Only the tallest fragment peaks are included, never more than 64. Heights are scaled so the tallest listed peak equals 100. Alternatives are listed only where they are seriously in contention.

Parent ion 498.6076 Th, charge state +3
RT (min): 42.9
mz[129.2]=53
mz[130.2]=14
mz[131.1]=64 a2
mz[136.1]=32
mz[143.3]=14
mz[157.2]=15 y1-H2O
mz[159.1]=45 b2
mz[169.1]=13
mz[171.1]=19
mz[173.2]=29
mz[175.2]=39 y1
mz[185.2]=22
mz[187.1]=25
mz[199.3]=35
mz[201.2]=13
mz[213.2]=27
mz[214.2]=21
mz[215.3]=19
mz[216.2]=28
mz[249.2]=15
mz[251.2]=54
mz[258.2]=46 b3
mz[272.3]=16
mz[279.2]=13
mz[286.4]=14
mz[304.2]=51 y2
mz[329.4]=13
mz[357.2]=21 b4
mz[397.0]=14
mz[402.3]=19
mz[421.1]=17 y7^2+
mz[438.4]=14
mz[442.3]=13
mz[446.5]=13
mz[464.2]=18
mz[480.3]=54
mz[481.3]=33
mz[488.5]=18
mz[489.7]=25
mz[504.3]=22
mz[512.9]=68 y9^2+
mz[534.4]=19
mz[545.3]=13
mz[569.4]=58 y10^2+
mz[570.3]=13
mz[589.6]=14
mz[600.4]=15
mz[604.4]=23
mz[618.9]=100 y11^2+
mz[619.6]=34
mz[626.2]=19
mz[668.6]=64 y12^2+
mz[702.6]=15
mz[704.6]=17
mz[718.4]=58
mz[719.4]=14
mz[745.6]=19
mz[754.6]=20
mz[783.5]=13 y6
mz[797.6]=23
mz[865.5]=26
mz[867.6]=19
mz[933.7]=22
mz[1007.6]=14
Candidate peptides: {"SAVVLPSGPRPEER": "99%"}
Chemical formula: C64H108N20O21
Monoisotopic mass: 1492.7998 Da
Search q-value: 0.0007
Protein match: Dihydrolipoyllysine-residue succinyltransferase component of 2-oxoglutarate dehydrogenase complex (DR_0083, Q9RY67)
Protein's organism: Deinococcus radiodurans
Measured neutral mass: 1492.801 Da
Residues the ladder does not order: S1-A2, P6-S7, P9-E12

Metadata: Proteolysis: trypsin. The data were collected using HCD fragmentation. Fragment tolerance: 0.5 m/z.